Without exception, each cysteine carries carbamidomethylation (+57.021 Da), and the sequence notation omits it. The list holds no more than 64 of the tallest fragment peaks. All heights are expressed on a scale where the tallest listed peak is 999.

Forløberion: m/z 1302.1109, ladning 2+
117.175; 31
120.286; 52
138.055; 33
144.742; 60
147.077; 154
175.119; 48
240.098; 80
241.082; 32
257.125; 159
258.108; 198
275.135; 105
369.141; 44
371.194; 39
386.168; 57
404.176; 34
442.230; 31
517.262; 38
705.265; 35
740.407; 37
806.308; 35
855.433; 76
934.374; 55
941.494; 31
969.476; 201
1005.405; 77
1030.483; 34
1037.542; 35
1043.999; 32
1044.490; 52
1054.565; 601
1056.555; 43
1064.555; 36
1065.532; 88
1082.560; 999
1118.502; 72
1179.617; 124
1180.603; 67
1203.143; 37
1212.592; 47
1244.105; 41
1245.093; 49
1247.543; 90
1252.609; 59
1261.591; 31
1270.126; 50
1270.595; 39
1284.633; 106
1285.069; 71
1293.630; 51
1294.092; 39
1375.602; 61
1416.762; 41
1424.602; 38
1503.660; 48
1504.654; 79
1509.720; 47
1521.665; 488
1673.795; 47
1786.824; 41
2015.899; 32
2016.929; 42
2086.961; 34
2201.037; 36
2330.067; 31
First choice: NLENIRDNLPP[Oxidation]GCYNTQALEQQ
Estimated confidence: 0.75
Observed mass: 2602.207 Da
Marked peaks: 147.08 is y1 | 257.13 is y2-H2O | 258.11 is y2-NH3 | 275.14 is y2 | 371.19 is internal-LEQ | 386.17 is y3-H2O | 404.18 is y3 | 442.23 is internal-QALE | 517.26 is y4 | 705.27 is internal-PP[Oxidation]GCYN | 740.41 is b6 | 855.43 is b7 | 969.48 is b8 | 1054.57 is a9 | 1064.56 is b9-H2O | 1065.53 is b9-NH3 | 1082.56 is b9 | 1179.62 is b10 | 1245.09 is y21^2 | 1424.60 is y12 | 1503.66 is y13-H2O | 1504.65 is y13-H2O isotope | 1509.72 is b13 | 1521.67 is y13 | 1786.82 is b15 | 2086.96 is b18

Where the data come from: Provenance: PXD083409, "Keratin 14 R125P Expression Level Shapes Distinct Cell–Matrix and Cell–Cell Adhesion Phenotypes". Sample organism: Homo sapiens. Cells grown 72 h, crosslinked with DTBP, lysed in RIPA, cell bodies washed off, adhesion complexes scraped, acetone-precipitated, in-gel trypsin digested; nanoLC-MS/MS (UltiMate 3000, Q Exactive HF, 60 min gradient), Mascot/Scaffold spectral counting. Conditions of this sample: material: integrin adhesion complexes from keratinocytes; time: 72 h culture; extract: DTBP-crosslinked integrin adhesion complex isolation, in-gel trypsin digestion. The enzyme used for digestion was trypsin. Instrument: Q Exactive HF.